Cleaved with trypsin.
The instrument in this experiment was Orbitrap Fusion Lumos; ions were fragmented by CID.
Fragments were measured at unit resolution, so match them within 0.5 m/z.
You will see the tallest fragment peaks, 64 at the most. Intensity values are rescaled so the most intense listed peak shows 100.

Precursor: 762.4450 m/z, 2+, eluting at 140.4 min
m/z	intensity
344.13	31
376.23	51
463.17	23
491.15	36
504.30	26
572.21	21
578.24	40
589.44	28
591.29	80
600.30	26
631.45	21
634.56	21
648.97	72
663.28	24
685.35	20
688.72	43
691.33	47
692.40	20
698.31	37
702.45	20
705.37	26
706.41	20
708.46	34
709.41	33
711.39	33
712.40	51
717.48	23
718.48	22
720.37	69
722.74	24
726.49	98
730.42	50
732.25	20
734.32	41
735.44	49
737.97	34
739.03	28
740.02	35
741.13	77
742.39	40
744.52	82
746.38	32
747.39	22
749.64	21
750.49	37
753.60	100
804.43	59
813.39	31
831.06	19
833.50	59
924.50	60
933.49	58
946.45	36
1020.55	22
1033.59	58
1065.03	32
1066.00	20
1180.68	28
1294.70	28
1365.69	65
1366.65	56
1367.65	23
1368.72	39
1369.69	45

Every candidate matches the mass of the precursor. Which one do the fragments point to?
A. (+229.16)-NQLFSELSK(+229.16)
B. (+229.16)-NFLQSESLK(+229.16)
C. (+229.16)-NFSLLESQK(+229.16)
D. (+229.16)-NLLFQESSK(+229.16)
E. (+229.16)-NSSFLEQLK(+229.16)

C, peptide (+229.16)-NFSLLESQK(+229.16). Counting the matched b and y ions gives 7 for A, 8 for B, 15 for C, 6 for D and 6 for E.

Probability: 0.99
Matched peaks: y1 at 376.23; y2 at 504.30; y3 at 591.29; y4 at 720.37; y5 at 833.50; y6 at 946.45; y7 at 1033.59; y8 at 1180.68; b1 at 344.13; b2 at 491.15; b3 at 578.24; b4 at 691.33; b5 at 804.43; b6 at 933.49; b7 at 1020.55; y4-H2O at 702.45; a2 at 463.17; parent-H2O++ at 753.60; b4 M+1 at 692.40